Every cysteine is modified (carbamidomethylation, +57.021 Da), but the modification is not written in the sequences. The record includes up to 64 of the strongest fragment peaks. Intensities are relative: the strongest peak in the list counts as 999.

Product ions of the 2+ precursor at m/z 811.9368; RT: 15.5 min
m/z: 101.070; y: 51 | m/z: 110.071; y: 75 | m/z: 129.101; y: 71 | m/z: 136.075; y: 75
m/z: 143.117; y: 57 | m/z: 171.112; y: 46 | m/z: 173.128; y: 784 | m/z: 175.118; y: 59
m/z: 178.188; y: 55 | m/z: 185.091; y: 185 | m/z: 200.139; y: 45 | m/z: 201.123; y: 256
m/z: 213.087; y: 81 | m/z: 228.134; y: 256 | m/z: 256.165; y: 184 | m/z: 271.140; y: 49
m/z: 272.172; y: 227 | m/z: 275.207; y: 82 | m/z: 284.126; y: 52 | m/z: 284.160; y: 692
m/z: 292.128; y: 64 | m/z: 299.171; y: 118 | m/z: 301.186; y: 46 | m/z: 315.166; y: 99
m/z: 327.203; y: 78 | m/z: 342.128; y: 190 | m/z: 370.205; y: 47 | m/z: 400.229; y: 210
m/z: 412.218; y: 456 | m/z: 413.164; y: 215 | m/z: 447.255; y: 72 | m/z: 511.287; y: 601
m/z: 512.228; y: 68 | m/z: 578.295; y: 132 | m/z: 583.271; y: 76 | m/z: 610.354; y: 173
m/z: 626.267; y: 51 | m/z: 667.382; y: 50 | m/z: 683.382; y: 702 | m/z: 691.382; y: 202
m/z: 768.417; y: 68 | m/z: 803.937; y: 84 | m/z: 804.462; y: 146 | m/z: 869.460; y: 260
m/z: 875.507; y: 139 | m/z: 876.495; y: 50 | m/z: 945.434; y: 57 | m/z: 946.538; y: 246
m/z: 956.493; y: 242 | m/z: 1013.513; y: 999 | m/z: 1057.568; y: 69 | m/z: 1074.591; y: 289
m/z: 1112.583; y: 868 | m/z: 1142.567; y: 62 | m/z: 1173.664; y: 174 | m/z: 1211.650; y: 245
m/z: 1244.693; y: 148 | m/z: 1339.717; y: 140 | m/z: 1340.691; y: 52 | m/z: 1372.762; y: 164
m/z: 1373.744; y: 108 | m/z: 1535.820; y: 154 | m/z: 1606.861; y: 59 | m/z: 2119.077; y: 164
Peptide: (+42.01)-AAVQVVGSWPSVQPR
Probability correct: 0.99
Theoretical neutral mass: 1621.8576 Da
Precursor mass error: +0.9 ppm
Share of listed intensity explained: 59%
Bonds covered: 11 of 14
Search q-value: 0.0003
Measured neutral mass: 1621.859 Da
Annotated peaks: 101.070 = immonium Q, 143.117 = internal-AV-CO, 171.112 = internal-AV, 175.118 = y1, 185.091 = b2, 200.139 = internal-VQ-CO, 228.134 = internal-VQ, 256.165 = a3, 272.172 = y2, 284.160 = b3, 299.171 = internal-AVQ, 315.166 = internal-SVQ, 327.203 = internal-VQV, 400.229 = y3, 412.218 = b4, 511.287 = b5, 610.354 = b6, 667.382 = b7, 683.382 = y6, 869.460 = y7, 956.493 = y8, 1013.513 = y9, 1112.583 = y10, 1211.650 = y11, 1339.717 = y12

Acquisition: The digesting enzyme was trypsin. The mass spectrometer used for acquisition was Orbitrap Fusion Lumos.